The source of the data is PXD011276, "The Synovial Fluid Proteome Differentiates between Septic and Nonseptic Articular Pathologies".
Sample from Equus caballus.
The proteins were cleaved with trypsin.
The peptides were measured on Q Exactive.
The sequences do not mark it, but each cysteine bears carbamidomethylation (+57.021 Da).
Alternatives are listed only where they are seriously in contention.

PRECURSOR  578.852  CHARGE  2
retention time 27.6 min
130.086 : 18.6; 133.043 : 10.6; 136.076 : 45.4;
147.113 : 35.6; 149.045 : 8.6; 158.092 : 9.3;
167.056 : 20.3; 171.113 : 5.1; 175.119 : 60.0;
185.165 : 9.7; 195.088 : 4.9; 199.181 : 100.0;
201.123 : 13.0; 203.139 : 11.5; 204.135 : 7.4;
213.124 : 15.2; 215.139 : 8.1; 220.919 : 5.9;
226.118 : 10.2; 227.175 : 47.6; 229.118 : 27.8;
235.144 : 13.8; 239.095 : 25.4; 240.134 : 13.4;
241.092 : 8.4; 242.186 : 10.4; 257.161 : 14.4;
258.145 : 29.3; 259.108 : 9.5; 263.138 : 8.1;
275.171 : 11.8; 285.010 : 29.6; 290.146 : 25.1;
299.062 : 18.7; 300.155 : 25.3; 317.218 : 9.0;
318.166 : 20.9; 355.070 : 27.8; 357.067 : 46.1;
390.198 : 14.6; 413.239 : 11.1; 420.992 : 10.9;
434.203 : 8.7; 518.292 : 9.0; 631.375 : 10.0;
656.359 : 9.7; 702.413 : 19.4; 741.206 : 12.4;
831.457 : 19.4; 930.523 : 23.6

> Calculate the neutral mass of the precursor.
1155.689 Da. Working: subtract the proton mass 1.00728 from the m/z, then multiply by 2.

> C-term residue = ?
Lysine [K].

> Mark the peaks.
a2 (199.181) | b2 (227.175) | y1 (147.113) | y2-NH3 (258.145) | int. VEA (300.155) | y8 (930.523) | y6 (702.413) | y7 (831.457) | y1-NH3 (130.086) | y3 (390.198) | y2-H2O (257.161) | y2 (275.171) | int. IVEA (413.239) | y5 (631.375) | y4 (518.292)

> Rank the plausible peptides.
  IIVEALKDQK, 99%